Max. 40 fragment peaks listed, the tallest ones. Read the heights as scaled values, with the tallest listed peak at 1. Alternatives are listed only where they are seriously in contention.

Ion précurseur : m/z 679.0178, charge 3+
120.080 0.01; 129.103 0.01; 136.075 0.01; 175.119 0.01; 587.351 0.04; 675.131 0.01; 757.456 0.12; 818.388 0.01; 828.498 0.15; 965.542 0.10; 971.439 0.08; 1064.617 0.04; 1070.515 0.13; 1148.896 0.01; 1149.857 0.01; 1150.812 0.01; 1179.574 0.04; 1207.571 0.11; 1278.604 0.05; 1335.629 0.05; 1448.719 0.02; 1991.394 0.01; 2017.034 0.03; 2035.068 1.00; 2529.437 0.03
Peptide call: AEQLRDEEVHAGLGELLR
Posterior probability: 90%
Error: -8.8 ppm
Explained intensity: 92%
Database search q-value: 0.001
Source protein: Serpin H1 (SERPINH1, P50454)
Protein positions: 99-116
Organism: Homo sapiens
What each peak is:
y1 175.119
y5 587.351
y7 757.456
y8 828.498
y9 965.542
y10 1064.617
b8 971.439
b9 1070.515
b10 1207.571
b11 1278.604
b12 1335.629
b13 1448.719
a10 1179.574
precursor 2035.068

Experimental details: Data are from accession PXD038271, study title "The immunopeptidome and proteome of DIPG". The sample under study is from Homo sapiens. The sample: strain: SU-DIPG35; material: cultured cells; health: diffuse intrinsic pontine glioma; medium: tumor stem medium; extract: HLA-A2 peptide pull-down (BB7.2); method: Q Exactive Plus, nanoLC-MS/MS DDA. Was there a digestion step? No, the peptides were measured without protease treatment.